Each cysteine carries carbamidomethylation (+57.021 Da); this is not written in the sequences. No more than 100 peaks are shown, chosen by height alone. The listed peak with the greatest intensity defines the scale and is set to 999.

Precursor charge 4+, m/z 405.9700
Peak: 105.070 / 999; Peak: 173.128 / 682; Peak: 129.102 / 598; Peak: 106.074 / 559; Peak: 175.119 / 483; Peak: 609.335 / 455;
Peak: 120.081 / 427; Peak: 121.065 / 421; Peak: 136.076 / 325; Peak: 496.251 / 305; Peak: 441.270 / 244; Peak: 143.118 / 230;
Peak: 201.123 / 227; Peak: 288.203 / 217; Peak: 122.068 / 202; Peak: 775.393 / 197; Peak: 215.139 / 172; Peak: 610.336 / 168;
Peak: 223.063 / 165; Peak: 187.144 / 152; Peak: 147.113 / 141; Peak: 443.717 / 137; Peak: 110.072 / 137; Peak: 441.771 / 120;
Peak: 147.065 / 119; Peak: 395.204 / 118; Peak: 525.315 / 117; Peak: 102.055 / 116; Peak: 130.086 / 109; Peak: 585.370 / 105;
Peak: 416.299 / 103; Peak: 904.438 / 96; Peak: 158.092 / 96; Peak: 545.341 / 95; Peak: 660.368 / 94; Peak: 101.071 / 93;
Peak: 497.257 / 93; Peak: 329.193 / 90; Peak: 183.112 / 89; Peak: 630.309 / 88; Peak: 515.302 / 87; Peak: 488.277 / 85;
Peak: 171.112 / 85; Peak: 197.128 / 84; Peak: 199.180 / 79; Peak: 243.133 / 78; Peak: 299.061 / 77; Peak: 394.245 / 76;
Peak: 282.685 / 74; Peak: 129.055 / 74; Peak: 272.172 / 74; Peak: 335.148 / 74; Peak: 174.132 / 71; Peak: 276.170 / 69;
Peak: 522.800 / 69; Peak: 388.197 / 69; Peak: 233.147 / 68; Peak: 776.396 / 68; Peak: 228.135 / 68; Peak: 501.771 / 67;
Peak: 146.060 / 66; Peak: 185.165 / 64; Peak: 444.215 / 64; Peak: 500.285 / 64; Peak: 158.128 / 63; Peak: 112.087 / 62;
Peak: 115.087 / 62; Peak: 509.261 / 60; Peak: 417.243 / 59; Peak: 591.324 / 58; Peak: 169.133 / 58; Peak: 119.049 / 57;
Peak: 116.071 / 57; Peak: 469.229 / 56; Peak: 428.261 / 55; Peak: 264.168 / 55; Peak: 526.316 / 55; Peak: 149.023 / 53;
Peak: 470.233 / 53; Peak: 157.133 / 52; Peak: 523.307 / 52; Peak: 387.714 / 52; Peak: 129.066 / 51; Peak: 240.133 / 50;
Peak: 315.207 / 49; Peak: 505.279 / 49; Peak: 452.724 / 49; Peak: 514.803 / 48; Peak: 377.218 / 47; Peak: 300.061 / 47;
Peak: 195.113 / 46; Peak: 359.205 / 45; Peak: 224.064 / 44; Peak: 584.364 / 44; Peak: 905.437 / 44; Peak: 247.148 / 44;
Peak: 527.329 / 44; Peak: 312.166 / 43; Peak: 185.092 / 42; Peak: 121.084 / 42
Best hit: KFTQVLEDDEKIR - very high, 99%
Molecular formula: C71H117N19O24
Calculated monoisotopic mass: 1619.8519 Da
Precursor error: -0.6 ppm
Backbone bonds with an ion: 11 of 12
Observed mass: 1619.851 Da
Order taken from the database: K1-F2
Assignments:
101.071 Q immonium
102.055 E immonium
112.087 R-NH3 immonium
120.081 F immonium
121.084 F immonium 13C
158.092 y1-NH3+
175.119 y1+
264.168 y4-H2O++
276.170 b2+
288.203 y2+
359.205 b3-H2O+
377.218 b3+
388.197 y6++
416.299 y3+
443.717 y7-H2O++
444.215 y7-H2O++ 13C
452.724 y7++
505.279 b4+
509.261 y8++
527.329 y4-H2O+
545.341 y4+
660.368 y5+
775.393 y6+
776.396 y6+ 13C
904.438 y7+
905.437 y7+ 13C

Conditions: Sample from Homo sapiens. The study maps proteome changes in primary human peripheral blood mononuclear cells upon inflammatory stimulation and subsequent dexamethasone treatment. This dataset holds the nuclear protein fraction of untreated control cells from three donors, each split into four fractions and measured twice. Experimental condition: material: peripheral blood mononuclear cells; treatment: untreated control; extract: nuclear proteins; method: Q Exactive LC-MS/MS. Protease for the digest: trypsin. Ions fragmented via HCD.